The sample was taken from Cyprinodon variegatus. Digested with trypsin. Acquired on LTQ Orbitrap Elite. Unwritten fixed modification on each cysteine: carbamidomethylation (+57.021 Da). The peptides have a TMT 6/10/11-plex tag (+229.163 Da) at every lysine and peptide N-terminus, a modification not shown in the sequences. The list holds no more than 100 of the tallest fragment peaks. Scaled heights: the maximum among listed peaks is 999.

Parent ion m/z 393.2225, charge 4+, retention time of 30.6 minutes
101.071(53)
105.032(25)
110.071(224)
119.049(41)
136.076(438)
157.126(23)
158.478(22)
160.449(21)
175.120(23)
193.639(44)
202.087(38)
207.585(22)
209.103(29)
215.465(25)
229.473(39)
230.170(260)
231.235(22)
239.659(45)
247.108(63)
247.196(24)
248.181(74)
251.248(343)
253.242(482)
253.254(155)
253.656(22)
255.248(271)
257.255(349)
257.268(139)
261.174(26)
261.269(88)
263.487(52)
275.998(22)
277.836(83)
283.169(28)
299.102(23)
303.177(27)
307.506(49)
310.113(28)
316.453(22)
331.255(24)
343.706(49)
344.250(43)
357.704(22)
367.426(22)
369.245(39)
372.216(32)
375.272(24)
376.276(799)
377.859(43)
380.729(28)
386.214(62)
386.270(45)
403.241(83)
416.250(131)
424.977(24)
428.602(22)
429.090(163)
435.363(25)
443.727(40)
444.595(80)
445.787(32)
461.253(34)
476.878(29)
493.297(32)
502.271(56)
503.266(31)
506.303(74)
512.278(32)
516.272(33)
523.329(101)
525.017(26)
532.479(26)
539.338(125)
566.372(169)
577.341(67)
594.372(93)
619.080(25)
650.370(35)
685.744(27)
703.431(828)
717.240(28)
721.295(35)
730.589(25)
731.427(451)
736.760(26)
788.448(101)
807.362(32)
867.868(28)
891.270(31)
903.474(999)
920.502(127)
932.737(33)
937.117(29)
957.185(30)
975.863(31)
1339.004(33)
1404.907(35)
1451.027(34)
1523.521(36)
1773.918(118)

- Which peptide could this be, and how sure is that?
  RHAHGDQYK
Assignment confidence: firm

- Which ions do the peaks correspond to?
  imm(Q) 101.07 | imm(H) 110.07 | imm(Y) 136.08 | b1++ 193.64 | int(HA) 209.10 | whole tag 230.17 | b2-NH3++ 253.66 | b5+++ 263.49 | int(HGD) 310.11 | b4-NH3++ 357.70 | y1 376.28 | b5-NH3++ 386.21 | b1 386.27 | b6-NH3++ 443.73 | b2-NH3 506.30 | b7++ 516.27 | b2 523.33 | y2 539.34 | a3 566.37 | b3-NH3 577.34 | b3 594.37 | y3-NH3 650.37 | a4 703.43 | b4 731.43 | b5 788.45 | b6 903.47

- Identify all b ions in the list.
  b1, b2, b3, b4, b5, b6 and b7.

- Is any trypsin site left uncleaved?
  The missed-cleavage count is 1, with no cut after R1.

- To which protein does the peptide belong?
  Isocitrate dehydrogenase [NADP] (A0A3Q2C9H4), residues 132 to 140.